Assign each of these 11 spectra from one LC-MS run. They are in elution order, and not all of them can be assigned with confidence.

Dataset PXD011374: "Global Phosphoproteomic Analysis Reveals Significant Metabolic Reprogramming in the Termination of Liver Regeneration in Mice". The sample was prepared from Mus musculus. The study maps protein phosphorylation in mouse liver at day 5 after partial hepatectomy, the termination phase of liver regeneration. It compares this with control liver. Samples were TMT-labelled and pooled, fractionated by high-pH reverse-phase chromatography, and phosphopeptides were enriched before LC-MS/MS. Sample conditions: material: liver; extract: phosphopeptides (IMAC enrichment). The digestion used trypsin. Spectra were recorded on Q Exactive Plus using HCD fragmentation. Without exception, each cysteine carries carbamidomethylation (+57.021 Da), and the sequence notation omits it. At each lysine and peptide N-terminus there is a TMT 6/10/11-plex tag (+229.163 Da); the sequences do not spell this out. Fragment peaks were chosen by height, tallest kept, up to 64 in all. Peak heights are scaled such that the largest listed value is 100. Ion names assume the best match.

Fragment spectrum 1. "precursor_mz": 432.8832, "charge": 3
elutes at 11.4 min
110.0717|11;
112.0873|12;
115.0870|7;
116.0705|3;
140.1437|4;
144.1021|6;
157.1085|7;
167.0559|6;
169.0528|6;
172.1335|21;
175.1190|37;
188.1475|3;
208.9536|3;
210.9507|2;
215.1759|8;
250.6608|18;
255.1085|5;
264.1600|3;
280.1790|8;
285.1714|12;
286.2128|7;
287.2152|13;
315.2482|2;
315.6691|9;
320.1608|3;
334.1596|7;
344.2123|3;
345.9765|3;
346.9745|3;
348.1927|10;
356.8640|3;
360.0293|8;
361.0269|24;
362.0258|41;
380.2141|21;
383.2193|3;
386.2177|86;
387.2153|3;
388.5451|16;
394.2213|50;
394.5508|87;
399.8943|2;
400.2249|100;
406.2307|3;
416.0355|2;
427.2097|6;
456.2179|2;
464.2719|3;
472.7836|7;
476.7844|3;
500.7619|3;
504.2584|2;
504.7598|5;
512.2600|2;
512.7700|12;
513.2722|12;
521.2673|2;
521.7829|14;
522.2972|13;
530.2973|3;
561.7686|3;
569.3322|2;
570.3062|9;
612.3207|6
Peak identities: [(400.2249, "parent-H3PO4³⁺"), (175.1190, "y1"), (250.6608, "b2²⁺"), (112.0873, "Imm-R-NH3"), (285.1714, "b3-H3PO4²⁺"), (315.6691, "y5²⁺"), (157.1085, "y1-H2O"), (334.1596, "b3²⁺"), (612.3207, "y5-H2O"), (427.2097, "parent-NH3³⁺"), (561.7686, "b7²⁺"), (344.2123, "b1"), (456.2179, "int(PSRD)"), (569.3322, "b3-H3PO4"), (504.2584, "b6²⁺")]
Ranking:
* NRS[+79.9663]PSRDR | 40%

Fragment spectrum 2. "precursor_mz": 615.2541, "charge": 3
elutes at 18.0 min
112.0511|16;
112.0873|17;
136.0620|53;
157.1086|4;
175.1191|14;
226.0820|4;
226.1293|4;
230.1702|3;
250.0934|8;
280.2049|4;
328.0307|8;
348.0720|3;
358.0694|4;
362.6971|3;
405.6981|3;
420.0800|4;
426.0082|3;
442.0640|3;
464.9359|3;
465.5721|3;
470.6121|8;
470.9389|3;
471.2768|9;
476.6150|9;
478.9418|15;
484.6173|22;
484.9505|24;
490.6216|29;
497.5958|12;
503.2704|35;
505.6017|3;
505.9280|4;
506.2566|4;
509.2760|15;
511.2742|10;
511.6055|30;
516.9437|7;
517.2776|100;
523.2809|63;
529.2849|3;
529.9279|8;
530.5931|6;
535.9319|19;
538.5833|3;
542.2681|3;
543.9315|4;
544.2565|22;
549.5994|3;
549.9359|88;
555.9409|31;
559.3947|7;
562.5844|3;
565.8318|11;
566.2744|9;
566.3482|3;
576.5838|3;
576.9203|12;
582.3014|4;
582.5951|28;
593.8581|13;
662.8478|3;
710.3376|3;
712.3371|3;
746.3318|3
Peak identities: no assignments
Ranking: unidentified

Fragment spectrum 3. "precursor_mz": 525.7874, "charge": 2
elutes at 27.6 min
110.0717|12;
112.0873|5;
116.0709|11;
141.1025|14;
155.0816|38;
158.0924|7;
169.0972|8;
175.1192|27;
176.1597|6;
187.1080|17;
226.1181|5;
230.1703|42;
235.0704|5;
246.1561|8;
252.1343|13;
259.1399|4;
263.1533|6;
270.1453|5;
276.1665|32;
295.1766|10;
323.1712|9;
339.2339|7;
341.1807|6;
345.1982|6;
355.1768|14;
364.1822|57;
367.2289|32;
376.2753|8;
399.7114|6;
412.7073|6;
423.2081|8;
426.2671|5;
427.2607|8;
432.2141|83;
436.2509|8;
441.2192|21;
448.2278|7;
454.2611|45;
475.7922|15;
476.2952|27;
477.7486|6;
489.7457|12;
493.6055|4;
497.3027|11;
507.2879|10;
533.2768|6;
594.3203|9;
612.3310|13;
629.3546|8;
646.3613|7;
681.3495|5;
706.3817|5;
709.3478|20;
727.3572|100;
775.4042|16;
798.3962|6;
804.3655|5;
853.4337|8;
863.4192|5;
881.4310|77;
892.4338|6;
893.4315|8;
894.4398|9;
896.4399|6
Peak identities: [(230.1703, "whole tag"), (276.1665, "y2"), (175.1192, "y1"), (775.4042, "b5"), (158.0924, "y1-NH3"), (646.3613, "b4"), (345.1982, "b1"), (533.2768, "b3"), (112.0873, "Imm-R-NH3"), (259.1399, "y2-NH3")]
Ranking:
* DTSLETR | 80%

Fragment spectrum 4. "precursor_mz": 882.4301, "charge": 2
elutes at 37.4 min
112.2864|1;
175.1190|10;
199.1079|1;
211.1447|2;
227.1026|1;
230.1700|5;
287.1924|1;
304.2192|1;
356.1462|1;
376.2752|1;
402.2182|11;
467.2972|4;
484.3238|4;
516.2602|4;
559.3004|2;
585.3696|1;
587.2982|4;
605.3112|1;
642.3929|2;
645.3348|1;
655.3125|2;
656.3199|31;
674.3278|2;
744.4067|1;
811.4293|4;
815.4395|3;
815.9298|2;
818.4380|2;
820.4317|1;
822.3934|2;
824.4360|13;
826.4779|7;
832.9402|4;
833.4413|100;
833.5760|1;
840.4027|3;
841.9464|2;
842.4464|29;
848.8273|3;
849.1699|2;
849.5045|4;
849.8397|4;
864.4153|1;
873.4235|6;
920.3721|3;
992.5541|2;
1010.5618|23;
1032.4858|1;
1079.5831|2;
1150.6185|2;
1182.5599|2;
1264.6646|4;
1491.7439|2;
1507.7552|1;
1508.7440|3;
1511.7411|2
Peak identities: [(833.4413, "parent-H3PO4²⁺"), (656.3199, "b5-H3PO4"), (1010.5618, "y10"), (402.2182, "b2"), (175.1190, "y1"), (826.4779, "y8"), (873.4235, "parent-H2O²⁺"), (230.1700, "whole tag"), (484.3238, "y4"), (516.2602, "b3"), (587.2982, "b4"), (1264.6646, "y13-H3PO4"), (467.2972, "y4-NH3"), (920.3721, "b7-H2O"), (840.4027, "b7-H3PO4"), (559.3004, "a4"), (1079.5831, "y11-H3PO4"), (1182.5599, "b11-H3PO4"), (992.5541, "y10-H2O"), (211.1447, "int(PL)"), (642.3929, "y6"), (1150.6185, "y12-H3PO4"), (287.1924, "b1"), (199.1079, "int(TP)"), (585.3696, "y5")]
Ranking:
* GDNAS[+79.9663]PSPSGTPLVR | 95%
Modifications: phosphorylation on S5; Molecular formula: C68[13C]4H120N20[15N]O28P; Error: +0.1 ppm; Stretches of unproven order: P6-S7, P8-S9, P12-V14

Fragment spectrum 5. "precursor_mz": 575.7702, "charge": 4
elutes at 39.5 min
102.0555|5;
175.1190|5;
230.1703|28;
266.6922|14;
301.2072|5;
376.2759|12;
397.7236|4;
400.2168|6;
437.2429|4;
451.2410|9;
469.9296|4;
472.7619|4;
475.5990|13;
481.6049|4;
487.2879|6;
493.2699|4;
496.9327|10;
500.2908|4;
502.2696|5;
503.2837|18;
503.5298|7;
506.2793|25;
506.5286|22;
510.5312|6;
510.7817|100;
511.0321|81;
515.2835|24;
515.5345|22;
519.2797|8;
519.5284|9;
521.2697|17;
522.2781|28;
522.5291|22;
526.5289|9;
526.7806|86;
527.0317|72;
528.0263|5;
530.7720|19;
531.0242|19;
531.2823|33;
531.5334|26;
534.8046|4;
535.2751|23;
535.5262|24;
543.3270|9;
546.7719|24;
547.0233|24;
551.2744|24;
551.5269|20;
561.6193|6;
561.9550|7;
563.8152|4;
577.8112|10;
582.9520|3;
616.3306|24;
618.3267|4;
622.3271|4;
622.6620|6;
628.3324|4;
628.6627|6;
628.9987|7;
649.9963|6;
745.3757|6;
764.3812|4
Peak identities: [(230.1703, "whole tag"), (616.3306, "b3"), (551.2744, "parent-H3PO4⁴⁺"), (551.5269, "parent-H3PO4⁴⁺ M+1"), (521.2697, "b7-H3PO4²⁺"), (266.6922, "y2²⁺"), (376.2759, "y1"), (577.8112, "b8-H3PO4²⁺"), (451.2410, "b5²⁺"), (745.3757, "b4"), (487.2879, "b2"), (301.2072, "b1"), (102.0555, "Imm-E"), (397.7236, "y4²⁺")]
Ranking:
* AWEERAS[+79.9663]LSS[+79.9663]M[+15.9949]DRK | 55%
* AWEERAS[+79.9663]LS[+79.9663]SM[+15.9949]DRK | 35%
The doubt is over which residue is modified.

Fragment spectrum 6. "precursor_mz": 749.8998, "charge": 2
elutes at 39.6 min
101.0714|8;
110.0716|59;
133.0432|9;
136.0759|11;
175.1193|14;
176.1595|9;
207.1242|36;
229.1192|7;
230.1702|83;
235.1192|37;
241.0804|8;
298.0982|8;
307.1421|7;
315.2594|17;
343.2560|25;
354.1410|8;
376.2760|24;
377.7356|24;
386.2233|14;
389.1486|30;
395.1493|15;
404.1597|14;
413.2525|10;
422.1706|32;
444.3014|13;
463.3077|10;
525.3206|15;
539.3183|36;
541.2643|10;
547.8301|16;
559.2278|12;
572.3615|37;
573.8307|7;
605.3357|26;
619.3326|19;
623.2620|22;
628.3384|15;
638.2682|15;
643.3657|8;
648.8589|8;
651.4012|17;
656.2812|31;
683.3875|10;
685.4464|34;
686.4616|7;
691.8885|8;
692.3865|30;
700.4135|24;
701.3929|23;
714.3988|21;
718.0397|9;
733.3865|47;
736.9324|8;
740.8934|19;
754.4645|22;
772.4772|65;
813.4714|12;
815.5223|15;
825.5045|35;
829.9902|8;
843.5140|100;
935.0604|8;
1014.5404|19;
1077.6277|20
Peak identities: no assignments
Ranking: no peptide assigned

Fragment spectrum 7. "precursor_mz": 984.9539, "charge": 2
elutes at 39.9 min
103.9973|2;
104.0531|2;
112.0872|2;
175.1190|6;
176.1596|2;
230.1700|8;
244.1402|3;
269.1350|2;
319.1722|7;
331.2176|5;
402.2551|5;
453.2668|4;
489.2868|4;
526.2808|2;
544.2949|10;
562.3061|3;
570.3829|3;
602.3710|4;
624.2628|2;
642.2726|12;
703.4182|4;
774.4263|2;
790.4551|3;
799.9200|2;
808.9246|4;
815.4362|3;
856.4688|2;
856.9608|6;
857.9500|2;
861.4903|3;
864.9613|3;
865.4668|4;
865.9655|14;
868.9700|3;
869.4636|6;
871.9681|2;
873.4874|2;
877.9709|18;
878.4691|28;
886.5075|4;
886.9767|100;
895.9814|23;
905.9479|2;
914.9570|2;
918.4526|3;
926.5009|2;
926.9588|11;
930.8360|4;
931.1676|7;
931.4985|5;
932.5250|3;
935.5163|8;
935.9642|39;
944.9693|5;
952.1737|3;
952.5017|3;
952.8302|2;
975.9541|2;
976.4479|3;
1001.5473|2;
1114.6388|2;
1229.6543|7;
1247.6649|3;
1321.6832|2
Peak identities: [(935.9642, "parent-H3PO4²⁺"), (642.2726, "y5"), (544.2949, "y5-H3PO4"), (230.1700, "whole tag"), (1229.6543, "b11-H3PO4"), (175.1190, "y1"), (331.2176, "b1"), (402.2551, "b2"), (489.2868, "b3"), (703.4182, "b5"), (602.3710, "b4"), (932.5250, "b8"), (861.4903, "b7"), (244.1402, "y2-H3PO4"), (790.4551, "b6"), (976.4479, "parent-NH3²⁺"), (1001.5473, "b9-H3PO4"), (624.2628, "y5-H2O"), (975.9541, "parent-H2O²⁺"), (112.0872, "Imm-R-NH3"), (1114.6388, "b10-H3PO4")]
Ranking:
* TASLTSAAS[+79.9663]IDGSRS[+79.9663]R | 90%
Modifications: phosphorylation on S9 and phosphorylation on S15; Molecular formula: C70[13C]4H132N23[15N]O34P2; Error: +0.8 ppm; Stretches of unproven order: S9-D11, G12-S15

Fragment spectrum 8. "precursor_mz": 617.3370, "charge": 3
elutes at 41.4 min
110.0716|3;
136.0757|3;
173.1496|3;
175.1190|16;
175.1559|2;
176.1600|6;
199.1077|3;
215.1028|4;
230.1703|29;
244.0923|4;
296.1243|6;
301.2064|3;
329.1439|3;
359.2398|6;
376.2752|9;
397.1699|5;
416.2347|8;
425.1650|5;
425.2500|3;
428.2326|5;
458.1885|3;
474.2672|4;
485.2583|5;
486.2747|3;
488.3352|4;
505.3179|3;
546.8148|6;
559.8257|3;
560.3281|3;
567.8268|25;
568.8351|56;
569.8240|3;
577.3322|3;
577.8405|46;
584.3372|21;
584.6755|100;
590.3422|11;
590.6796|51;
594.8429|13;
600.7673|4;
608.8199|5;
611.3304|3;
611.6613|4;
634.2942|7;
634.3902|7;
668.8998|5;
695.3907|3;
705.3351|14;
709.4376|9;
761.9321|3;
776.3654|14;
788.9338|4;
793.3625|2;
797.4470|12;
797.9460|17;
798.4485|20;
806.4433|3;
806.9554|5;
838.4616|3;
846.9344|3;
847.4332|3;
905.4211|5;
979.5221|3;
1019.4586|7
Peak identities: [(584.6755, "parent-H3PO4³⁺"), (230.1703, "whole tag"), (376.2752, "y1"), (416.2347, "b2"), (634.3902, "y6²⁺"), (485.2583, "b3-H3PO4"), (668.8998, "y7-H3PO4²⁺"), (488.3352, "y4²⁺"), (611.6613, "parent-NH3³⁺"), (505.3179, "y2"), (136.0757, "Imm-Y"), (301.2064, "b1"), (611.3304, "parent-H2O³⁺")]
Ranking:
* ADS[+79.9663]YEKLEK | 70%

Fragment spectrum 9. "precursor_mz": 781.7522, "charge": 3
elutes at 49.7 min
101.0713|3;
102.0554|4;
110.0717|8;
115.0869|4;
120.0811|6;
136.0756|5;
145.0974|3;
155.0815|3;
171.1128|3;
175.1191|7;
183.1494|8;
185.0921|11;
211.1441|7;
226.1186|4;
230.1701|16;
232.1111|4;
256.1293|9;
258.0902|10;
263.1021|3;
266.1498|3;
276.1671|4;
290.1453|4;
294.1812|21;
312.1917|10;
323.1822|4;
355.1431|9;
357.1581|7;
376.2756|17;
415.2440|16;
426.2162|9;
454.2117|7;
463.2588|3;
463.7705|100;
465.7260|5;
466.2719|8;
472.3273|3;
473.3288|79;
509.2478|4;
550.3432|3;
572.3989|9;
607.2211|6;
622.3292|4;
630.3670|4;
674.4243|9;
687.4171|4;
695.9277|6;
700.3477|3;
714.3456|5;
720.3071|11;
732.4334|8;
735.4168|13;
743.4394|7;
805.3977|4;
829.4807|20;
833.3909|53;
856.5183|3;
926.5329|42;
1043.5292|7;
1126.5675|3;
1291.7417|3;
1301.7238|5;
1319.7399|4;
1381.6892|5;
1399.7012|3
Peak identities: no assignments
Ranking: no confident match

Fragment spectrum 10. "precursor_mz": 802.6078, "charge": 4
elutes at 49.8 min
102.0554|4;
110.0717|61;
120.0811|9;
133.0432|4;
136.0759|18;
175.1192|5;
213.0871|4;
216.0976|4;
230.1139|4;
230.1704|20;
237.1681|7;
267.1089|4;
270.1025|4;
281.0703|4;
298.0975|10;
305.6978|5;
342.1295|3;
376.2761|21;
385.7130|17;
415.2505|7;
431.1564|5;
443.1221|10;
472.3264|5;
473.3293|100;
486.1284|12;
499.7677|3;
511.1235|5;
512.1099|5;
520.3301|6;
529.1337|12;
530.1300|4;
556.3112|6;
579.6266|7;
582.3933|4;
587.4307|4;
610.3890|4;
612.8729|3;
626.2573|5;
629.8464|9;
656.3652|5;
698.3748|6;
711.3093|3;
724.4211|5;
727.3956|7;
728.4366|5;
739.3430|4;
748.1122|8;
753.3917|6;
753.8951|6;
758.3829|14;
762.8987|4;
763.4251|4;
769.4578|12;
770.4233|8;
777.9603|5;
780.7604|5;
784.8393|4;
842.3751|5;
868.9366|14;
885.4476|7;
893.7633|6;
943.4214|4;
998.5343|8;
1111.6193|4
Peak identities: no assignments
Ranking: unknown

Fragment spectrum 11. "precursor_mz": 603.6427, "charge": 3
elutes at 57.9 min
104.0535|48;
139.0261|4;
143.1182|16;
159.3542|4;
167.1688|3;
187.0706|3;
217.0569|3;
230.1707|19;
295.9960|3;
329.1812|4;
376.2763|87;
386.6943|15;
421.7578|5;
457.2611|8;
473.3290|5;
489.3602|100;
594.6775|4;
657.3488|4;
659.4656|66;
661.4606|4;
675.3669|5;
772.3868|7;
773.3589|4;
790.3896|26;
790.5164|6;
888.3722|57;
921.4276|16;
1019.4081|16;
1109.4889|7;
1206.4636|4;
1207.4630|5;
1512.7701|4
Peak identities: [(489.3602, "y2"), (376.2763, "y1"), (659.4656, "y4"), (888.3722, "b6"), (104.0535, "Imm-M"), (790.3896, "b6-H3PO4"), (230.1707, "whole tag"), (1019.4081, "b7"), (921.4276, "b7-H3PO4"), (457.2611, "b3-H3PO4"), (1109.4889, "b9-H3PO4"), (675.3669, "b5-H3PO4"), (1207.4630, "b9"), (187.0706, "int(AD)")]
Ranking:
* ASS[+79.9663]FADMMGILK | 60%
* AS[+79.9663]SFADMMGILK | 40%
The doubt is over which residue is modified.